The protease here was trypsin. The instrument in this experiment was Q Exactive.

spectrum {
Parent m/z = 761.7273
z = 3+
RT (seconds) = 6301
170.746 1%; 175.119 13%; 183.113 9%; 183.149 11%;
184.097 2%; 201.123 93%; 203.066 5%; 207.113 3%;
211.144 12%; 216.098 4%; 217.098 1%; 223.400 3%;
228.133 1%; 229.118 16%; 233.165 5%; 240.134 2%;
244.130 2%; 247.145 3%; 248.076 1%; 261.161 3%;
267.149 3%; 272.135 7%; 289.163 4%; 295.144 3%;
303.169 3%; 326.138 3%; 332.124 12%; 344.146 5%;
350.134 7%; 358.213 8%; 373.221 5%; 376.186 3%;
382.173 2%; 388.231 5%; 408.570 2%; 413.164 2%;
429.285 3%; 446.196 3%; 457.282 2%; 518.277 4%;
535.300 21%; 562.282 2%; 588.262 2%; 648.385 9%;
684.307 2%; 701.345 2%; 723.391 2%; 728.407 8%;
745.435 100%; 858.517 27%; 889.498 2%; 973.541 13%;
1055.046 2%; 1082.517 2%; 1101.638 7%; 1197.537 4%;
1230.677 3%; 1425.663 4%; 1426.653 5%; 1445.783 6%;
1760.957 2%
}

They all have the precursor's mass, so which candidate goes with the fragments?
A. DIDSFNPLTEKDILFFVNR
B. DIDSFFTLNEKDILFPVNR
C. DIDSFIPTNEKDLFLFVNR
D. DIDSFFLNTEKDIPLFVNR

Answer: D
Matches (b and y ions) = 7 for A, 13 for B, 8 for C and 17 for D.

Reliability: 0.99
Explained peaks: 175.119 [y1] | 183.149 [IP-CO internal] | 201.123 [a2] | 203.066 [DS internal] | 211.144 [IP internal] | 216.098 [NT internal] | 228.133 [LN internal] | 229.118 [b2] | 233.165 [FL-CO internal] | 244.130 [KD internal] | 247.145 [FV internal] | 261.161 [FL internal] | 267.149 [FF-CO internal] | 272.135 [y2-NH3] | 289.163 [y2] | 295.144 [FF internal] | 326.138 [b3-H2O] | 332.124 [DSF-H2O internal] | 344.146 [b3] | 350.134 [DSF internal] | 358.213 [PLF internal] | 373.221 [y6^2] | 382.173 [SFF internal] | 388.231 [y3] | 413.164 [b4-H2O] | 457.282 [PLFV internal] | 518.277 [y4-NH3] | 535.300 [y4] | 648.385 [y5] | 723.391 [y12^2] | 728.407 [y6-NH3] | 745.435 [y6] | 858.517 [y7] | 973.541 [y8] | 1055.046 [b18^2] | 1101.638 [y9] | 1230.677 [y10] | 1425.663 [b12] | 1445.783 [y12]